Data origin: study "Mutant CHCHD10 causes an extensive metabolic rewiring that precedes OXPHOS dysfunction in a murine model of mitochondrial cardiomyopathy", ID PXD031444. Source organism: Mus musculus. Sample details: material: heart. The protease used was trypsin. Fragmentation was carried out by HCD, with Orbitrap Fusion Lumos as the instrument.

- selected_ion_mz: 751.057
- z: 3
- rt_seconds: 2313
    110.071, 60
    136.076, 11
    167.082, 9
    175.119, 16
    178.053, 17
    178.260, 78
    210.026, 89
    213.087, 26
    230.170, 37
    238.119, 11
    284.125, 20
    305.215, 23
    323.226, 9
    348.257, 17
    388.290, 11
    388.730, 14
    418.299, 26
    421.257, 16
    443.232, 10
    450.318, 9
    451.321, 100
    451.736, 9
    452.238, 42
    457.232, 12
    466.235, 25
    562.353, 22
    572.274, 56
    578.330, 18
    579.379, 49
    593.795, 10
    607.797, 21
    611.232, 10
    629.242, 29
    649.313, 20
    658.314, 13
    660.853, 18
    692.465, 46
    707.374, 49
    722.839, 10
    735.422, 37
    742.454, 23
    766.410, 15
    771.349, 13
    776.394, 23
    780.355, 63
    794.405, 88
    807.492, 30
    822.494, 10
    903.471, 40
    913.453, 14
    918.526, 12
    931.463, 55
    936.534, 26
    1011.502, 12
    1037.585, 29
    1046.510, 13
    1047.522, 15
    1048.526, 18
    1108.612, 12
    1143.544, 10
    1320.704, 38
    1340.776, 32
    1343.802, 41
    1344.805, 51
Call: (+304.21)-LC(+57.02)ESHPDATEDLQK(+304.21)
Assignment confidence: 99%
Other possibilities: none close
PTMs: a TMTpro tag on the N-terminus, carbamidomethylation on C2 and a TMTpro tag on K14
Calculated monoisotopic mass: 2250.1447 Da
Share of listed intensity explained: 62%
Cleavages seen: 12 of 13
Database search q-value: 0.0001
Precursor neutral mass: 2250.149 Da
Peak labels: y1 (451.321); b4 (794.405); b11^2 (780.355); imm(H) (110.071); b7^2 (572.274); b5 (931.463); b3 (707.374); y2 (579.379); y3 (692.465); a5 (903.471); y9 (1320.704); y4 (807.492); int. PDATED (629.242); y6 (1037.585); int. PD (213.087); y5 (936.534); b1 (418.299); b5^2 (466.235); b4-H2O (776.394); cleaved tag (305.215); y2-NH3 (562.353); b8^2 (607.797); b9-H2O^2 (649.313); int. PDA (284.125); b2 (578.330); y9^2 (660.853); a4 (766.410); b5-H2O (913.453); b11-H2O^2 (771.349); b9^2 (658.314); b5-H2O^2 (457.232); y7 (1108.612); y5-H2O (918.526); b7 (1143.544); b10^2 (722.839)